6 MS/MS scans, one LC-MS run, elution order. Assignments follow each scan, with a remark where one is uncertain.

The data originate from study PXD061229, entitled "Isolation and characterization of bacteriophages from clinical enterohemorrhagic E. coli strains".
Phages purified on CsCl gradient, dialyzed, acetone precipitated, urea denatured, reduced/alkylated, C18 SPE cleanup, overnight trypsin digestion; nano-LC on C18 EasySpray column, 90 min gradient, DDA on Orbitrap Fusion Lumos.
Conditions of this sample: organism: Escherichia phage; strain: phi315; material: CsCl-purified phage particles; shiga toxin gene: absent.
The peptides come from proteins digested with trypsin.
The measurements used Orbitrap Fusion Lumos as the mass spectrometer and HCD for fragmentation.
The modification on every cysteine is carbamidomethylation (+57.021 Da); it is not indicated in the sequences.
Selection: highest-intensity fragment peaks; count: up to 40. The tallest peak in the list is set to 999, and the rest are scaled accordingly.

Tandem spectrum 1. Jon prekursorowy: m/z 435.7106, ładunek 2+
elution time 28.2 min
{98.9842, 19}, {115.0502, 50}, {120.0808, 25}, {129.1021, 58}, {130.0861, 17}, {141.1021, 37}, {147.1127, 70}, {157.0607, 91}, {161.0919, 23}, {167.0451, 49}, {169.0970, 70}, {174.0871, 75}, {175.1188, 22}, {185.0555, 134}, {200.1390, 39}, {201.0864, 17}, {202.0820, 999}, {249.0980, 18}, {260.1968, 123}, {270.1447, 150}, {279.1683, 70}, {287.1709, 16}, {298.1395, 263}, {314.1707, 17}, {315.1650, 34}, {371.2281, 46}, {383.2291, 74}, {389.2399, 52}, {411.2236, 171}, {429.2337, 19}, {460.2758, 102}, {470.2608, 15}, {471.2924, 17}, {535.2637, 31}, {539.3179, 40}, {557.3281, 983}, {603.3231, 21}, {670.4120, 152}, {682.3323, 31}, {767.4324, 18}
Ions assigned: 175.12 = y1; 535.26 = y4; 682.33 = y5; 161.09 = a2; 120.08 = Imm-F
Proposed sequence: TSFSCLR
P(correct): 25%
Close rivals: TSFSCIR - 25%
Measured neutral mass: 869.407 Da

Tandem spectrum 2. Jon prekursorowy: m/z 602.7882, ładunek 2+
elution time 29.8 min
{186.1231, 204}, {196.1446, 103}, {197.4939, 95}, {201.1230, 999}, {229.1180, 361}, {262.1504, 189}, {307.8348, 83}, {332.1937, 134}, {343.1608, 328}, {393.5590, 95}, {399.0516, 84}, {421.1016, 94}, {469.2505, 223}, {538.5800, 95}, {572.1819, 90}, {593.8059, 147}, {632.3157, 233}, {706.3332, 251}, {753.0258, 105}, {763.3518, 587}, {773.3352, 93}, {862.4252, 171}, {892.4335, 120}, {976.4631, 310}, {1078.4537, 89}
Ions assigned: 332.19 = y3; 469.25 = y4; 632.32 = y5; 763.35 = y6; 862.43 = y7; 976.46 = y8; 229.12 = b2; 343.16 = b3; 201.12 = a2
Proposed sequence: DLNVMYHNAK
P(correct): 90%
Close rivals: none
Chemical formula: C52H81N15O16S
Measured neutral mass: 1203.562 Da
Order not shown by the fragments: D1-L2, N8-K10

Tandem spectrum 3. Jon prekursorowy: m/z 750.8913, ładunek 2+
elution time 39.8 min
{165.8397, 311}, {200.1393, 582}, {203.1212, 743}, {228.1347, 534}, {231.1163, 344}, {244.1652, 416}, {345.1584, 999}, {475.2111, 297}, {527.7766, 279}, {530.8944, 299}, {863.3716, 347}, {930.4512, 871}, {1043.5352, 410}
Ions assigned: 244.17 = y2; 930.45 = y8; 1043.54 = y9; 231.12 = b2; 345.16 = b3; 203.12 = a2; 200.14 = internal NI-CO; 228.13 = internal NI
Proposed sequence: MVNILTEQQEAPK
P(correct): 90%
Close rivals: none
Chemical formula: C64H109N17O22S
Measured neutral mass: 1499.768 Da
Order not shown by the fragments: M1-V2, T6-A11, P12-K13

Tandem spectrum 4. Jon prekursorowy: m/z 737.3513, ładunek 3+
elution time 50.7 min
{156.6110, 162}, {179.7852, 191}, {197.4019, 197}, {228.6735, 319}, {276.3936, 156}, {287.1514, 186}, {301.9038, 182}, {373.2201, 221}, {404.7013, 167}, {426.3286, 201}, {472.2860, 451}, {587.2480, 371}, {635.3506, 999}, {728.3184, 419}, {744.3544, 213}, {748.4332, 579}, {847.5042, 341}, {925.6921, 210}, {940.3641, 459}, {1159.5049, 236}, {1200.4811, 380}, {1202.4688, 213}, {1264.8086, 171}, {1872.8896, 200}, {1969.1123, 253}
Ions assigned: 373.22 = y3; 472.29 = y4; 635.35 = y5; 748.43 = y6; 847.50 = y7; 940.36 = b9; 1200.48 = b11
Proposed sequence: SGDELHGEDPYYVLYVTPR
P(correct): 90%
Close rivals: none
Chemical formula: C100H144N24O33
Measured neutral mass: 2209.032 Da
Order not shown by the fragments: S1-D9, P10-Y11, T17-R19

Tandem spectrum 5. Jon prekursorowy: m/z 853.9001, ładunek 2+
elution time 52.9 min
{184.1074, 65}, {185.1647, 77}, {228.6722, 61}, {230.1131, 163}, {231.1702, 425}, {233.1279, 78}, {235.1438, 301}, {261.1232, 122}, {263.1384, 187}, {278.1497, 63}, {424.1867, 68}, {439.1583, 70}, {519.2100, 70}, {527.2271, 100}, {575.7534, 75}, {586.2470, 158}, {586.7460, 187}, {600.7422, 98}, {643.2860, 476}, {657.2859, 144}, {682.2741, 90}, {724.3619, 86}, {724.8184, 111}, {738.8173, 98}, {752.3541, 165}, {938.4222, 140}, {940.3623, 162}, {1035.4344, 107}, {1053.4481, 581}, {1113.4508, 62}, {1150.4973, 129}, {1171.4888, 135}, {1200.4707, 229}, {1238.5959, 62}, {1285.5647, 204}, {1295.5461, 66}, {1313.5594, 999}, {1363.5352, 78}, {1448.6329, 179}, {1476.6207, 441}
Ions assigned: 231.17 = y2; 752.35 = b7; 938.42 = b9; 1053.45 = b10; 527.23 = b10²⁺; 1150.50 = b11; 575.75 = b11²⁺; 1313.56 = b12; 657.29 = b12²⁺; 1476.62 = b13; 738.82 = b13²⁺; 1035.43 = b10-H2O; 1295.55 = b12-H2O; 724.36 = a7; 1285.56 = a12; 1448.63 = a13; 233.13 = internal PY-CO; 235.14 = internal YV-CO; 261.12 = internal PY; 263.14 = internal YV; 424.19 = internal PYY; 439.16 = internal HGED
Proposed sequence: LSGDELHGEDPYYVL
P(correct): 85%
Close rivals: none
Chemical formula: C77H111N17O27
Measured neutral mass: 1705.786 Da
Order not shown by the fragments: L1-H7, G8-E9, V14-L15

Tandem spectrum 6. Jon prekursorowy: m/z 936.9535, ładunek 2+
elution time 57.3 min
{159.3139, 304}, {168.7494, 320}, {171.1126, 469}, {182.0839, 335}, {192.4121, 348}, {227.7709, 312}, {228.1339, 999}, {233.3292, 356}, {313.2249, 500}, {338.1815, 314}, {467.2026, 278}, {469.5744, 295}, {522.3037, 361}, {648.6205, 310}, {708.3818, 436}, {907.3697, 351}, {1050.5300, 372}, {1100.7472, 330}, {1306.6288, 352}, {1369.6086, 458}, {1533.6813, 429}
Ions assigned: 338.18 = y2; 522.30 = y4; 708.38 = y5; 1050.53 = y8; 1369.61 = y11; 171.11 = b2; 228.13 = b3
Proposed sequence: AVGLYDGM[Oxidation]NLDWLAYR
P(correct): 90%
Close rivals: none
Chemical formula: C85H125N21O25S
Measured neutral mass: 1871.892 Da
Order not shown by the fragments: A1-V2, L4-Y5, D6-M8, N9-D11, L13-A14, Y15-R16